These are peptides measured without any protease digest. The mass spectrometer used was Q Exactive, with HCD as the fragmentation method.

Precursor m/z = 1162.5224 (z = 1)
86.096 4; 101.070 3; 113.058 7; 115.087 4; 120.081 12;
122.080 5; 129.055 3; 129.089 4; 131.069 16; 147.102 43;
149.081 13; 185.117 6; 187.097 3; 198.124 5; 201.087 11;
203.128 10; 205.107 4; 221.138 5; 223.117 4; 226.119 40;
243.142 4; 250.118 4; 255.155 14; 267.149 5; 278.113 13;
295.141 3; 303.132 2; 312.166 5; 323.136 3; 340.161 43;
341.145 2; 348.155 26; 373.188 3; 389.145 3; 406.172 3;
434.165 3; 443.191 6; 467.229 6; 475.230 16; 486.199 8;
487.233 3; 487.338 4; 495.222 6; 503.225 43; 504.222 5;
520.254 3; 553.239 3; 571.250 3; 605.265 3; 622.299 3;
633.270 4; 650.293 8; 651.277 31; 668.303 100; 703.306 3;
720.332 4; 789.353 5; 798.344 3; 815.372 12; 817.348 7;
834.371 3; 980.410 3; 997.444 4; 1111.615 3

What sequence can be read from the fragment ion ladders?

At charge 1+, a precursor m/z of 1162.5224 gives a neutral mass of 1161.515 Da.

y series, C-terminal end first, starting from the mass of water plus a proton (19.018):
y ion 443.191: +424.173 = unidentified residues
y ion 571.250: +128.059 = Q
y ion 668.303: +97.053 = P
y ion 815.372: +147.069 = F
MH+ minus the last y ion: 347.15 = unidentified residues

b series, N-terminal end first, starting from the mass of a proton (1.007):
b2 201.087: +200.080 = maybe A + E, or C + P; order not shown
b3 348.155: +147.068 = F
b4 495.222: +147.067 = F
b6 720.332: +225.110 = maybe P + Q; order not shown
b7 834.371: +114.039 = N
b8 997.444: +163.073 = Y
End of the b ladder to MH+ - H2O: 147.07 = F

Partial sequence: [gap 200.080]FFPQNYF.

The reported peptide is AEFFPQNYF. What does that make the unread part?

AE weighs 200.080, for the gap of 200.080.
Peptide mass: 1161.513 Da (calculated).

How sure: 0.99
Identified fragments: y3 = 443.191 | y4 = 571.250 | y5 = 668.303 | y6 = 815.372 | b2 = 201.087 | b3 = 348.155 | b4 = 495.222 | b6 = 720.332 | b7 = 834.371 | b8 = 997.444 | y4-18 = 553.239 | y5-17 = 651.277 | y6-17 = 798.344 | b6-17 = 703.306 | b7-17 = 817.348 | b8-17 = 980.410 | a4 = 467.229 | int(PQN) = 340.161 | int(FPQ) = 373.188 | int(QNY) = 406.172 | int(FPQN) = 487.233 | int(PQNY) = 503.225 | int(FFPQ) = 520.254 | immonium Q = 101.070 | immonium F = 120.081